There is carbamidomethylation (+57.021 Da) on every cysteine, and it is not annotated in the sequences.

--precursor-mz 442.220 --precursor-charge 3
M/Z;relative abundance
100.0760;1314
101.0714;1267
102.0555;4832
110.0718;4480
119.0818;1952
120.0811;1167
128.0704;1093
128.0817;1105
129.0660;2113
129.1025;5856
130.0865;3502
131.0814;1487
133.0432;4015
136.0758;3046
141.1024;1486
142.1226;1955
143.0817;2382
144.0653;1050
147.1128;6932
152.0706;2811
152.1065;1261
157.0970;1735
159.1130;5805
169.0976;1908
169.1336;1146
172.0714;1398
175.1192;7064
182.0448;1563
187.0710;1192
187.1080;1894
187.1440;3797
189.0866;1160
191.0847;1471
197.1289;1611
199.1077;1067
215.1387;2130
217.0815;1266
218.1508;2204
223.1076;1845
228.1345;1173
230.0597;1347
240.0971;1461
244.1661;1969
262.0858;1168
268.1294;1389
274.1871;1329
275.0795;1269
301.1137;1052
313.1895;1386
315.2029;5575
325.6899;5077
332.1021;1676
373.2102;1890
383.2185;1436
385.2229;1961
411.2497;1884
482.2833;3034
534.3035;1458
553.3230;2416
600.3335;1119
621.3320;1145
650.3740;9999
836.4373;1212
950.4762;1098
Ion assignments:
- y_1, 175.1192
- y_2, 274.1871
- y_3, 411.2497
- y_4, 482.2833
- y_5, 553.3230
- y_6, 650.3740
- y_6 2+, 325.6899
- y_8, 836.4373
- y_9, 950.4762
- b_2, 215.1387
- b_2-H2O, 197.1289
- a_2, 187.1440
- internal NGE, 301.1137
- internal CNG, 332.1021
- imm E, 102.0555
- imm H, 110.0718
- imm C(cam), 133.0432
Assignment: LTCNGEPAAHVR
Confidence: 0.99
Mods: only the fixed ones
Formula: C54H89N19O18S
Matched intensity: 38%
Backbone bonds with an ion: 9 of 11
Source protein: Transthyretin-like family protein (ttr-59, H2KYJ2)
Organism: Caenorhabditis elegans
Neutral mass: 1323.638 Da
Order taken from the database: L1-T2, G5-E6

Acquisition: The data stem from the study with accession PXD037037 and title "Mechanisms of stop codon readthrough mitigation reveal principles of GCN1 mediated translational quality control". Species in the dataset: Caenorhabditis elegans and Homo sapiens. Proteins were digested with trypsin. Fragmentation was carried out by HCD, with Q Exactive HF as the instrument.